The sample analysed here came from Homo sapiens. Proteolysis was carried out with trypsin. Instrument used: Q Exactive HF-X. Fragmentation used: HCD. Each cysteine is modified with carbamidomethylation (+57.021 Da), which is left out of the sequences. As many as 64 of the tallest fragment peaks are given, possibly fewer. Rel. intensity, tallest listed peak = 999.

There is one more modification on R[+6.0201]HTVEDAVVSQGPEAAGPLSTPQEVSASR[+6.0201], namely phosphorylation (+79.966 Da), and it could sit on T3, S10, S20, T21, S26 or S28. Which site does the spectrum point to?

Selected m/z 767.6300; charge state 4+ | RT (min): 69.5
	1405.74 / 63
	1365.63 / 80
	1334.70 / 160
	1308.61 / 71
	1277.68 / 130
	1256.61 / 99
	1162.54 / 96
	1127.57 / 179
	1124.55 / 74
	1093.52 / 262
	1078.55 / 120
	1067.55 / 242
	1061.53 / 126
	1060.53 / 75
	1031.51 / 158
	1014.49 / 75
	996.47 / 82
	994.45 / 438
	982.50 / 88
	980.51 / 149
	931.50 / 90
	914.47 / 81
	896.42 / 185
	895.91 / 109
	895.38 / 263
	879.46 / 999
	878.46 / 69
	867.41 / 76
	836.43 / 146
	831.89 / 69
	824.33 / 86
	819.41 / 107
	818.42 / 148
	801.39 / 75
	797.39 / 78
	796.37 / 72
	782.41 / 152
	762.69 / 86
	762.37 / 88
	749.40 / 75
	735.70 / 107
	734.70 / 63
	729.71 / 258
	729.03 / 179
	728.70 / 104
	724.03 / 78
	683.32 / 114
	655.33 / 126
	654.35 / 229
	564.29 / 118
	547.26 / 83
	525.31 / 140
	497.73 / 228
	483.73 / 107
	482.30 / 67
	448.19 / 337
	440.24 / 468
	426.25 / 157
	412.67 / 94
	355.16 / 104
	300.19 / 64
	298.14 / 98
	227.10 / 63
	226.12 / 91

The modification is on T3: R[+6.0201]HT[+79.9663]VEDAVVSQGPEAAGPLSTPQEVSASR[+6.0201]. Fits T3, not S10: b7(2+) at 448.19, b7 at 895.38 and b8 at 994.45. When tested against b7(2+) at 448.19, b7 at 895.38 and b8 at 994.45, the placement at T3 holds and the placement at S20 does not. Take b7(2+) at 448.19, b7 at 895.38 and b8 at 994.45: this evidence fits T3 and not T21.

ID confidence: high, 99%
Assigned peaks:
226.12  internal PQ
227.10  internal PE
298.14  internal PEA
300.19  b2
355.16  b5(2+)
412.67  b6(2+)
440.24  y8(2+)
448.19  b7(2+)
482.30  b4-H3PO4
497.73  b8(2+)
525.31  y5
547.26  b9(2+)
654.35  y6
683.32  b12(2+)
782.41  y7
796.37  b14(2+)
818.42  b16-H3PO4(2+)
824.33  b6
831.89  b15(2+)
867.41  b16(2+)
879.46  y8
895.38  b7
895.91  b17(2+)
896.42  b17(2+)+i
980.51  y9
994.45  b8
1067.55  y10
1078.55  y22-NH3(2+)
1093.52  b9
1162.54  b10-H2O
1277.68  y12
1308.61  b11
1334.70  y13
1365.63  b12
1405.74  y14